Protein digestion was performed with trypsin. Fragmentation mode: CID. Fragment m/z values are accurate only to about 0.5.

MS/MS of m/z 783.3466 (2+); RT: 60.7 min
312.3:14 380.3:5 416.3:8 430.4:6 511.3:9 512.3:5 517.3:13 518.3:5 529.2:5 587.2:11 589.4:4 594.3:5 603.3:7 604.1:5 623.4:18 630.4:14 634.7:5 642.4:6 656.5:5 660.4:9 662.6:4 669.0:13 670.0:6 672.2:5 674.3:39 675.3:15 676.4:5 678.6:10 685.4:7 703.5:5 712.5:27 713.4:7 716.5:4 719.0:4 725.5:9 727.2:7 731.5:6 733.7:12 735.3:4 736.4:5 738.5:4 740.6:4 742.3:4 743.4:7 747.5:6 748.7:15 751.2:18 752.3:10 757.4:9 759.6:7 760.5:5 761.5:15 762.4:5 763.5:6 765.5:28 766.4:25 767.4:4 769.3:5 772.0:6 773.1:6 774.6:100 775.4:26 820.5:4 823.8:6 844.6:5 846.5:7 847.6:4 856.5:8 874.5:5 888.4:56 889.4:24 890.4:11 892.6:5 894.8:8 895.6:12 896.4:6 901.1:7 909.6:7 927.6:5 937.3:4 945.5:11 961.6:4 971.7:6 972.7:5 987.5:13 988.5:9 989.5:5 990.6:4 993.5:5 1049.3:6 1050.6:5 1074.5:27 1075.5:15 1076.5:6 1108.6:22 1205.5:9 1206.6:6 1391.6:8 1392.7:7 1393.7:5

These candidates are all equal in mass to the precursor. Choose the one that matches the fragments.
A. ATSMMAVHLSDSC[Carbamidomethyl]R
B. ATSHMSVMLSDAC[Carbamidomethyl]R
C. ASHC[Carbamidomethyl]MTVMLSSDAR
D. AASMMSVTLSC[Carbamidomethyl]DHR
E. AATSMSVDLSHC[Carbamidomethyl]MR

Option: D; peptide: AASMMSVTLSC[Carbamidomethyl]DHR. How many b and y ions match? 4 for A, 3 for B, 6 for C, 14 for D and 6 for E.

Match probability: 0.99
Fragment matches:
312.3,y(2) +HR
587.2,y(4) +C[Carbamidomethyl]D
674.3,y(5) +S
888.4,y(7) +TL
987.5,y(8) +V
1074.5,y(9) +S
1205.5,y(10) +M
603.3,y(10)^2
669.0,y(11)^2 +M
712.5,y(12)^2 +S
892.6,b(9)
1391.6,b(13)
769.3,y(6)-H2O
874.5,b(9)-H2O
774.6,precursor-H2O^2
675.3,y(5) isotope
889.4,y(7) isotope
988.5,y(8) isotope
1075.5,y(9) isotope
1206.6,y(10) isotope
1392.7,b(13) isotope